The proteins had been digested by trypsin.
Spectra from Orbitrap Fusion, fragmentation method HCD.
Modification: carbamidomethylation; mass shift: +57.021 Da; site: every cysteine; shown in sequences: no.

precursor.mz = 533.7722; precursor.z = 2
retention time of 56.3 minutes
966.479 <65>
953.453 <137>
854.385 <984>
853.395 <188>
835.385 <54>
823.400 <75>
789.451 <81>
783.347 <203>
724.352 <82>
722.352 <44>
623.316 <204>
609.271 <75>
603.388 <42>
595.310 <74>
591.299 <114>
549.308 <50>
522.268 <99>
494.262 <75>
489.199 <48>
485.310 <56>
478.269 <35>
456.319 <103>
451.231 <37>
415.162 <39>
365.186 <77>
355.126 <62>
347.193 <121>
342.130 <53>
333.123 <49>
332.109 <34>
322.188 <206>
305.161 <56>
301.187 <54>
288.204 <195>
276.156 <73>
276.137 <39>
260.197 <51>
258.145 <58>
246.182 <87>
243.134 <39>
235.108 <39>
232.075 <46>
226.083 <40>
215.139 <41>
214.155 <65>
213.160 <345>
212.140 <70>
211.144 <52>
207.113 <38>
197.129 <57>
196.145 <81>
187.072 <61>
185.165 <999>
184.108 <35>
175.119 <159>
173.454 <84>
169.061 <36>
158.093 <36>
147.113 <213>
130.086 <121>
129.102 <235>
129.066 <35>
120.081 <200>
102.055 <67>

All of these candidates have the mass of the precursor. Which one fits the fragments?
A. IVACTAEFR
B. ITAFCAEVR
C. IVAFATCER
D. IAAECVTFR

A (IVACTAEFR). b and y ions that find a matching peak: 9 for A, 3 for B, 5 for C and 3 for D.

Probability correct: 99%
Assigned peaks: Imm-E = 102.055, Imm-F = 120.081, y1-NH3 = 158.093, y1 = 175.119, a2 = 185.165, b2 = 213.160, internal AC = 232.075, y2-NH3 = 305.161, y2 = 322.188, internal ACT = 333.123, y3 = 451.231, y4 = 522.268, y5 = 623.316, y6 = 783.347, y7 = 854.385, y8 = 953.453
Another precursor seems to contribute: VLEETFAEK, charge 2, m/z 533.28; its peaks: y1 = 147.113, y2 = 276.156, y3 = 347.193, y4 = 494.262, y5 = 595.310, y6 = 724.352, y7 = 853.395, y8 = 966.479